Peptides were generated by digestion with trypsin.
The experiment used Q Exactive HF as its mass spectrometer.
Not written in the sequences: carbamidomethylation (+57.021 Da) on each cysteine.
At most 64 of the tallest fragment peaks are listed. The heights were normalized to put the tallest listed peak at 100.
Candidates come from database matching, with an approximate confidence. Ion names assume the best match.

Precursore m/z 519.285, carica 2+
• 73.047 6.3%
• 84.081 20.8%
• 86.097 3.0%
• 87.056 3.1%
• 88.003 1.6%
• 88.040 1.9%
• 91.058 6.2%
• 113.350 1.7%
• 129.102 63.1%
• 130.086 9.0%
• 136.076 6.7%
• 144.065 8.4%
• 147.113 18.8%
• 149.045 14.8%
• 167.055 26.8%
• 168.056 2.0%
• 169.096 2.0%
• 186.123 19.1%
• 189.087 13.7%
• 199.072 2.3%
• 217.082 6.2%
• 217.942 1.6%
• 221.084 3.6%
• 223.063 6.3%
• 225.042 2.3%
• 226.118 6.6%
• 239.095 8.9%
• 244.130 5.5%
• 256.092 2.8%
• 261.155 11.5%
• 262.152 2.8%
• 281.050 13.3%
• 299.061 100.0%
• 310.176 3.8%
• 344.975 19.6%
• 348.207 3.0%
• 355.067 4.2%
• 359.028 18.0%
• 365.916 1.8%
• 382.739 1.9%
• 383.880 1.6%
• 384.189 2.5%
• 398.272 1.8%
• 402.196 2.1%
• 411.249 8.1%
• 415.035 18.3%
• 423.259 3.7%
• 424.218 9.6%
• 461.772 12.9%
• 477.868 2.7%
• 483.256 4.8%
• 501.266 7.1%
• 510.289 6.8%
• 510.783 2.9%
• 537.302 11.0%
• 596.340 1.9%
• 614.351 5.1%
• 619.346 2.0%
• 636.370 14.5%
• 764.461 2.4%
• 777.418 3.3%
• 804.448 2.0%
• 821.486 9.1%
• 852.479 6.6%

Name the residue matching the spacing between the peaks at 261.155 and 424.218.
The gap amounts to 163.063; the matching residue is tyrosine (Y) at residue mass 163.063.

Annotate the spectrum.
y1 at 147.113, y2 at 261.155, y3 at 424.218, y4 at 537.302, y5 at 636.370, y6 at 764.461, y6^2 at 382.739, y7 at 821.486, y7^2 at 411.249, y8^2 at 461.772, b2 at 217.082, b4 at 402.196, b5 at 501.266, b6 at 614.351, b7 at 777.418, y1-H2O at 129.102, y1-NH3 at 130.086, y2-NH3 at 244.130, y5-NH3 at 619.346, y5-NH3^2 at 310.176, b2-H2O at 199.072, b3-H2O at 256.092, b4-H2O at 384.189, b5-H2O at 483.256, b6-H2O at 596.340, a1 at 88.040, a2 at 189.087, K-NH3 immonium at 84.081, L/I immonium at 86.097, N immonium at 87.056, Y immonium at 136.076

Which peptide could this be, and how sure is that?
DTGKVLYNK
Confidence: 99%

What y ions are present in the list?
y1, y2, y3, y4, y5, y6, y7 and y8.

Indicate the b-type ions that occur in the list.
b2, b4, b5, b6 and b7.

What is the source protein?
serine-type D-Ala-D-Ala carboxypeptidase (BATR1942_10020, A0ABM5LYH5), residues 46 to 54.